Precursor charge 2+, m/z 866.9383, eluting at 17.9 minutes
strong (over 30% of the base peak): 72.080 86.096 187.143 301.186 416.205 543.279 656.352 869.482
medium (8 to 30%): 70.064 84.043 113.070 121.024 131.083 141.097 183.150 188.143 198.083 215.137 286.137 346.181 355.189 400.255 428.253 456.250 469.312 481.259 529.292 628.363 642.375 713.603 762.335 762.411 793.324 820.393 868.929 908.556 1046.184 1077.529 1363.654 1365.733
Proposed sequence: LGISGDITLTSASHTM[+15.9949]I
Match confidence: 85%
Also possible: another sequence or form (confidence 15%)
Mods: oxidation on M16; Formula: C73H125N19O27S; Calculated mass: 1731.8713 Da; Mass error: -5.3 ppm; Intensity explained: 24%; Backbone bonds with an ion: 4 of 16; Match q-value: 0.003
Assignments:
- 86.096: imm L/I
- 400.255: a5
- 428.253: b5
- 543.279: b6
- 656.352: b7
- 762.335: y7
- 1077.529: y10

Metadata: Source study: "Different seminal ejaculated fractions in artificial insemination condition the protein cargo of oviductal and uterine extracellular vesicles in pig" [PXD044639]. The specimen is from Sus scrofa domesticus. Sample details: strain: Large White x Landrace crossbred sows; time: day 6 after onset of estrus or insemination; method: Agilent 6550 Q-TOF, reversed-phase C18, positive ESI, auto MS/MS. Cleaved with trypsin. The experiment used CID for fragmentation.